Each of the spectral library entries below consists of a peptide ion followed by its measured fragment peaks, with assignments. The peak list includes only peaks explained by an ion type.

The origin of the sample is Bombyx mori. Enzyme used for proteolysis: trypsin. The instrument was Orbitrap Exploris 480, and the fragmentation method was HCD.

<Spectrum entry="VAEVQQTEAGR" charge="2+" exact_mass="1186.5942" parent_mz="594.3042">
<masses>143.12 171.11 175.12 201.09 232.14 300.16 303.18 386.20 386.69 432.22 533.27 585.31 644.30 661.33 771.37 772.36 789.39 888.46 1017.50 1088.53</masses>
<heights>432 920 373 385 162 686 331 179 139 136 515 418 129 682 145 333 999 469 437 267</heights>
<ann>"a2" "b2" "y1" "internal AE" "y2" "b3" "y3" "y7-H2O++" "y7-NH3++" "y4" "y5" "prec-H2O++" "y6-NH3" "y6" "y7-H2O" "y7-NH3" "y7" "y8" "y9" "y10"</ann>
</Spectrum>
Chance of being right: 99%

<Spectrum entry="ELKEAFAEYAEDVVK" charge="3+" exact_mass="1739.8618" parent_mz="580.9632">
<masses>215.14 246.18 316.11 344.15 460.28 479.17 482.27 553.30 571.31 589.32 660.36 700.37 771.40 823.42 900.45 952.46</masses>
<heights>252 390 341 185 231 205 203 305 273 474 999 288 183 656 188 219</heights>
<ann>"a2" "y2" "internal AED" "internal EDV" "y4" "internal YAED" "b4-H2O" "b5-H2O" "b5" "y5" "y6" "b6-H2O" "b7-H2O" "y7" "b8-H2O" "y8"</ann>
</Spectrum>
Chance of being right: 99%

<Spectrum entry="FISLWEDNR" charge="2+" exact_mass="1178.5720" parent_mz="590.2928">
<masses>159.09 173.13 175.12 201.12 233.17 261.16 289.16 330.18 348.19 404.19 533.23 719.31 919.43</masses>
<heights>999 112 218 93 791 214 907 148 108 162 120 260 531</heights>
<ann>"imm(W)" "internal IS-CO" "y1" "internal IS" "a2" "b2" "y2" "b3-H2O" "b3" "y3" "y4" "y5" "y7"</ann>
</Spectrum>
Chance of being right: 99%

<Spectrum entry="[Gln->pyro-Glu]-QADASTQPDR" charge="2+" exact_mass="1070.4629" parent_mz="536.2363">
<masses>175.12 298.10 369.14 387.20 515.26 616.31 703.34</masses>
<heights>474 431 184 999 189 426 397</heights>
<ann>"y1" "b3" "b4" "y3" "y4" "y5" "y6"</ann>
</Spectrum>
Chance of being right: 90%